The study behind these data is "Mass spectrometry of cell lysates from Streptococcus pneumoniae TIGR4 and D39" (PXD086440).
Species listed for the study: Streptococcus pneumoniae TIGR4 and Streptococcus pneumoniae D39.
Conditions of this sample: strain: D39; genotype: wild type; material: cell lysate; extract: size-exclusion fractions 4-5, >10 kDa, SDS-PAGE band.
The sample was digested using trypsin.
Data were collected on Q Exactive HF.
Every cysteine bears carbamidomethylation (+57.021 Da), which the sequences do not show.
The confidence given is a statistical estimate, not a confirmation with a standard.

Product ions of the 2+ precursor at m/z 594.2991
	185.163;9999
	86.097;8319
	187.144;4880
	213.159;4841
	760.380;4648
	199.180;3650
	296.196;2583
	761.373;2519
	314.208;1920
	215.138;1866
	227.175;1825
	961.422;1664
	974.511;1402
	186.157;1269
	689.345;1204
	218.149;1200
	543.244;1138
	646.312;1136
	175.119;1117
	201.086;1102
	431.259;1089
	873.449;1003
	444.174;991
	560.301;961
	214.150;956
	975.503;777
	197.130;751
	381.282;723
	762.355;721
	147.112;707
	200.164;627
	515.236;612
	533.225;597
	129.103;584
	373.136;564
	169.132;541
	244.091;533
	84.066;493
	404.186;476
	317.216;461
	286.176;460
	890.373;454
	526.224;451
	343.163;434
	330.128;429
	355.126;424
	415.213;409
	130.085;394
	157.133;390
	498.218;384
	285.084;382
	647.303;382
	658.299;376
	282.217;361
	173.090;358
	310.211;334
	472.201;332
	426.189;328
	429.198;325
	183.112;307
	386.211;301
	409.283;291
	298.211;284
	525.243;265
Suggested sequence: LLAEDIENDR, 0.99
PTMs: none
Calculated monoisotopic mass: 1186.5830 Da
Mass error: +0.6 ppm
From protein: Alanine--tRNA ligase (alaS, Q04JW5)
Position in protein: 188-197
Organism: Streptococcus pneumoniae
Measured neutral mass: 1186.584 Da
Order taken from the database: E4-D5, N8-D9
Annotated peaks:
175.119 → y1
404.186 → y3
533.225 → y4
646.312 → y5
890.373 → y7
961.422 → y8
227.175 → b2
298.211 → b3
472.201 → y8-H2O(2+)
199.180 → a2
429.198 → internal LAED
86.097 → imm. L/I
Likely co-fragmented peptide: VLTIAEENVAK/2 at m/z 593.84, with y1 147.112, b2 213.159, y2 218.149, b3 314.208, y3 317.216, y4 431.259, y5 560.301, y6 689.345, y7 760.380, y9 974.511